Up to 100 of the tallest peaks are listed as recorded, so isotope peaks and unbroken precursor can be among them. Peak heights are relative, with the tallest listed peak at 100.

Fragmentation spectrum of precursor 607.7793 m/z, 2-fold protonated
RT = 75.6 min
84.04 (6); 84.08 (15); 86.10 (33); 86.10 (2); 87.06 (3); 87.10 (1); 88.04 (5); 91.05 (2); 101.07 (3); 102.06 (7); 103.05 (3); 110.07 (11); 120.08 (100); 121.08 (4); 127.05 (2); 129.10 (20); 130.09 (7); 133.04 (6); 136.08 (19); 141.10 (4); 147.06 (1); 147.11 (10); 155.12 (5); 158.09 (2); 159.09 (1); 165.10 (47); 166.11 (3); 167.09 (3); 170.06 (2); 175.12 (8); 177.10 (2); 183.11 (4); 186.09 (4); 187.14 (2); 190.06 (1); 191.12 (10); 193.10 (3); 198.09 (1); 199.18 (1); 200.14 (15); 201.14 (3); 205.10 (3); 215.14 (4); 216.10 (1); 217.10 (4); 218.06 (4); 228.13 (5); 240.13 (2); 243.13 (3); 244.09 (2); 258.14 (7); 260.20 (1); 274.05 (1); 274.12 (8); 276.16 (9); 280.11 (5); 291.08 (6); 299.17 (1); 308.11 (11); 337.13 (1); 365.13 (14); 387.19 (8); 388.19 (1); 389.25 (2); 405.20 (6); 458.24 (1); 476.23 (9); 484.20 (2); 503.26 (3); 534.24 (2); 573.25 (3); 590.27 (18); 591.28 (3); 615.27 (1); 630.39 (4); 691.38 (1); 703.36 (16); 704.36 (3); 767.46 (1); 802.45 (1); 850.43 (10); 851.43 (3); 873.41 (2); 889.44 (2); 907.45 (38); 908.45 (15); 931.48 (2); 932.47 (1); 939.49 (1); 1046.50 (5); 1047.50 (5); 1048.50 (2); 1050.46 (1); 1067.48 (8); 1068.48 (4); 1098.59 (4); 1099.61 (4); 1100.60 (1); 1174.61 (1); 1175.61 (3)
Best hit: FC(+57.02)GFLNAEEK
Conf.: 99%
Modifications: carbamidomethylation on C2
Molecular formula: C54H79N13O17S
Monoisotopic mass: 1213.5438 Da
Precursor mass error: +0.2 ppm
Matched intensity: 67%
Bonds covered: 9 of 9
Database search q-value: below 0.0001
Residues whose order the peaks leave open: none
Interpreted peaks:
| m/z | ion |
|---|---|
| 84.04 | Imm-E-H2O |
| 84.08 | Imm-K-NH3 |
| 86.10 | Imm-L/I |
| 87.06 | Imm-N |
| 87.10 | Imm-L/I M+1 |
| 102.06 | Imm-E |
| 120.08 | Imm-F |
| 121.08 | Imm-F M+1 |
| 129.10 | y1-H2O |
| 130.09 | y1-NH3 |
| 133.04 | Imm-C(cam) |
| 147.11 | y1 |
| 158.09 | internal NA-CO |
| 177.10 | internal GF-CO |
| 186.09 | internal NA |
| 190.06 | internal C(+57.02)G-CO |
| 200.14 | internal LN-CO |
| 201.14 | internal LN-CO M+1 |
| 205.10 | internal GF |
| 218.06 | internal C(+57.02)G |
| 228.13 | internal LN |
| 258.14 | y2-H2O |
| 276.16 | y2 |
| 280.11 | a2 |
| 299.17 | internal LNA |
| 308.11 | b2 |
| 337.13 | a3 |
| 365.13 | b3 |
| 387.19 | y3-H2O |
| 388.19 | y3-H2O M+1 |
| 405.20 | y3 |
| 476.23 | y4 |
| 534.24 | y9^2 |
| 573.25 | y5-NH3 |
| 590.27 | y5 |
| 591.28 | y5 M+1 |
| 703.36 | y6 |
| 704.36 | y6 M+1 |
| 850.43 | y7 |
| 851.43 | y7 M+1 |
| 889.44 | y8-H2O |
| 907.45 | y8 |
| 908.45 | y8 M+1 |
| 1050.46 | y9-NH3 |
| 1067.48 | y9 |
| 1068.48 | y9 M+1 |

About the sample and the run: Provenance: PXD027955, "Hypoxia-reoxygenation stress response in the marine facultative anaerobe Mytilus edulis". Source organism: Mytilus edulis. Experimental condition: material: digestive gland mitochondria; extract: phosphoprotein enrichment; treatment: hypoxia-reoxygenation (10 min anoxia, 15 min reoxygenation). Protease used: trypsin. Note that the instrument was Q Exactive.